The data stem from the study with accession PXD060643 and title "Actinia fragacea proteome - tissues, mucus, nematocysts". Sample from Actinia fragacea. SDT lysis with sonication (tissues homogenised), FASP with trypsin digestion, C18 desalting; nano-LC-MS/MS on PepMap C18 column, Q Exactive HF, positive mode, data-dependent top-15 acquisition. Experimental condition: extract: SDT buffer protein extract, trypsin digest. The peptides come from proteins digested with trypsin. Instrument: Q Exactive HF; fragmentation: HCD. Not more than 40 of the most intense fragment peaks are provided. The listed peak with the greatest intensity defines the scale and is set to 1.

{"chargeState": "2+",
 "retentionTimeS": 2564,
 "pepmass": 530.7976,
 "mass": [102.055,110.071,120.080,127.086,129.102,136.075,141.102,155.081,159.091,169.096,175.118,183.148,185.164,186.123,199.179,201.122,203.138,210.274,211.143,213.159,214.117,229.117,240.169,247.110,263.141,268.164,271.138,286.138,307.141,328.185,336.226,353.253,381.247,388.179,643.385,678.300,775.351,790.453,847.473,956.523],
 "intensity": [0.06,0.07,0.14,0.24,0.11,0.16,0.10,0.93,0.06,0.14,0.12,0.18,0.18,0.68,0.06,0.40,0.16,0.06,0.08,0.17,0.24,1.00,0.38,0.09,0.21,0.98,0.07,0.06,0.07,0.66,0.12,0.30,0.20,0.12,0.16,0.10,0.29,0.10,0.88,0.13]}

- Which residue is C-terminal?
  R (arginine).

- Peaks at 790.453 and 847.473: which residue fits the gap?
  That is a gap of 57.020, so it matches glycine (G) (residue mass 57.021).

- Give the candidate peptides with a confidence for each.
  NVGFIQLNR (confident)

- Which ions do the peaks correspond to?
  y7	847.473
a2	186.123
b2	214.117
y5	643.385
Imm-F	120.080
y1	175.118
y6	790.453
b3	271.138

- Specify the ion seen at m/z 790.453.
  That peak, m/z 790.453, is y6: the last 6 residues (FIQLNR), charge 1+.